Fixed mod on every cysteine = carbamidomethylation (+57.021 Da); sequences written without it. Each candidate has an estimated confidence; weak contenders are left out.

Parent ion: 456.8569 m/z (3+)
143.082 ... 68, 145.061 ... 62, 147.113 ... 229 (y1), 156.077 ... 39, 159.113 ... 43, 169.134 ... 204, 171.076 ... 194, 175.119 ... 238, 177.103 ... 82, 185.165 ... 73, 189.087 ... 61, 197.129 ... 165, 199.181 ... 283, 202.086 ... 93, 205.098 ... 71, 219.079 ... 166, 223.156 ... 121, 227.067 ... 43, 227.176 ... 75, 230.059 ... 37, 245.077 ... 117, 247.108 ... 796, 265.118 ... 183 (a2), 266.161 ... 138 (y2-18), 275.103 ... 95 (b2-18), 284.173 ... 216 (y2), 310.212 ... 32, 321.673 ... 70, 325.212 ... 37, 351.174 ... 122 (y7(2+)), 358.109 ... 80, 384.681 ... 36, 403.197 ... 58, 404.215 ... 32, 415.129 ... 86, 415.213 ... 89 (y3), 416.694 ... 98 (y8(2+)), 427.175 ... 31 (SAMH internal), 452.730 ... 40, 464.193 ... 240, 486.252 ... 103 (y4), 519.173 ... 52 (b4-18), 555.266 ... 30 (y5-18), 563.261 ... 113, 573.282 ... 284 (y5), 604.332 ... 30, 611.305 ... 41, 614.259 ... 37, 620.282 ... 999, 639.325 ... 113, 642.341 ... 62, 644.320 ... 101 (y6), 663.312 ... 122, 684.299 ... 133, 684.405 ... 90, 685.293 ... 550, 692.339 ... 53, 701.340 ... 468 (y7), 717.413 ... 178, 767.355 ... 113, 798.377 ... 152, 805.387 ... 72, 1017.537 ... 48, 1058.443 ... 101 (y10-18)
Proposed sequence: EYEDMGASAMHK
Match confidence: secure
Could also be: nothing close
Formula: C56H85N15O21S2
Theoretical neutral mass: 1367.5486 Da
Precursor error: +0.2 ppm
Share of listed intensity explained: 26%
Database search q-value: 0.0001
Observed mass: 1367.549 Da
Residues the ladder does not order: E1-D4

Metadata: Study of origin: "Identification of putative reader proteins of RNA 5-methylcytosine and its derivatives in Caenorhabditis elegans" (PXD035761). Species sampled: Caenorhabditis elegans. Sample details: material: whole worm lysate, RNA bait pulldown; time: gravid adult; medium: NGM plates with E. coli HB101. Proteolytic enzyme: trypsin. The instrument used was Q Exactive. Processing: isotope clusters collapsed and converted to charge 1; other peaks left as measured.